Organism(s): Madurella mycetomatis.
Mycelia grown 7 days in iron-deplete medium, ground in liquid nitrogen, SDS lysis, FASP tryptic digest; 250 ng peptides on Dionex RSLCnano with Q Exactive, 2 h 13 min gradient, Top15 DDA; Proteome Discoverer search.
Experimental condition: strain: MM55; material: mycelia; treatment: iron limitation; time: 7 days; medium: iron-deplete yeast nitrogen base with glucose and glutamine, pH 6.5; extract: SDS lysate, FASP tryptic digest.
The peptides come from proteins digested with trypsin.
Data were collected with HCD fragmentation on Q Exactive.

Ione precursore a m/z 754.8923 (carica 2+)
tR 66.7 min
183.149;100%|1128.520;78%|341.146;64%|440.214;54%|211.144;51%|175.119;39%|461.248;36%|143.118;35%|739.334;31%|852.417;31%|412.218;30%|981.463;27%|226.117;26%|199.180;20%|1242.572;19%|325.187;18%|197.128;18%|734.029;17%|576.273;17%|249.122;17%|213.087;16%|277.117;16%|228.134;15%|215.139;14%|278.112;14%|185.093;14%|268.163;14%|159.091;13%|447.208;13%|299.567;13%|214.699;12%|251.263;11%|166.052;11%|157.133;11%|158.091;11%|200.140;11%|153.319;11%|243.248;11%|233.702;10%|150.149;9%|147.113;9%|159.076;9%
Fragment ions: y1 at 175.12, y4 at 461.25, y5 at 576.27, y6 at 739.33, y7 at 852.42, y8 at 981.46, y9 at 1128.52, b3 at 268.16, y1-NH3 at 158.09, a2 at 143.12
Putative peptide: AVPLFELYDNTAR
Confidence: firm, 99%
Modifications: none | Chemical formula: C69H105N17O21 | Precursor mass error: +2.0 ppm | Explained intensity: 32% | Bonds covered: 8 of 12 | Protein: Cleavage and polyadenylation specificity factor subunit 5 (MMYC01_204971, A0A175W6F3) | Species: Madurella mycetomatis | Neutral mass: 1507.770 Da | Cleavage: one end was not made by the enzyme | Stretches of unproven order: A1-P3, N10-A12